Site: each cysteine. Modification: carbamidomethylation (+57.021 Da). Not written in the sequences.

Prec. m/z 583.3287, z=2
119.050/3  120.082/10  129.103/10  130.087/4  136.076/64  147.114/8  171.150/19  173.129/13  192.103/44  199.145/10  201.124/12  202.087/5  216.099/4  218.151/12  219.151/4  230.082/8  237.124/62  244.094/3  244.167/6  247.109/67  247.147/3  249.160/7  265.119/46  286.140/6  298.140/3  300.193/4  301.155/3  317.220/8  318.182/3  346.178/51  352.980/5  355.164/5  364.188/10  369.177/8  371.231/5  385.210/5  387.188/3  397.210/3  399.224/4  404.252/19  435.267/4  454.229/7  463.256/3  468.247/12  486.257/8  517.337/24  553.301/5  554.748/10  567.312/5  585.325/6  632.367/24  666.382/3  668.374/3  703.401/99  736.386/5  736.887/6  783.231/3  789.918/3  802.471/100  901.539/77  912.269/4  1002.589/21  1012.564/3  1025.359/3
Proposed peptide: YTVVADISVAK [99%]
Modified residues: none | Molecular formula: C53H88N12O17 | Monoisotopic mass: 1164.6390 Da | Share of listed intensity explained: 77% | Backbone bonds with an ion: 10 of 10 | Neutral mass: 1164.643 Da
Fragment ions:
mz,ion
129.103,y1-H2O
130.087,y1-NH3
136.076,immonium Y
147.114,y1
171.150,VV-CO internal
199.145,VV internal
201.124,y2-NH3
218.151,y2
237.124,a2
247.109,b2-H2O
265.119,b2
286.140,VAD internal
300.193,y3-NH3
317.220,y3
346.178,b3-H2O
364.188,b3
371.231,TVVA internal
385.210,VVAD internal
387.188,ADIS internal
399.224,VADI internal
404.252,y4
463.256,b4
517.337,y5
632.367,y6
703.401,y7
802.471,y8
901.539,y9
1002.589,y10

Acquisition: The sample originates from Homo sapiens. Fragmented using HCD.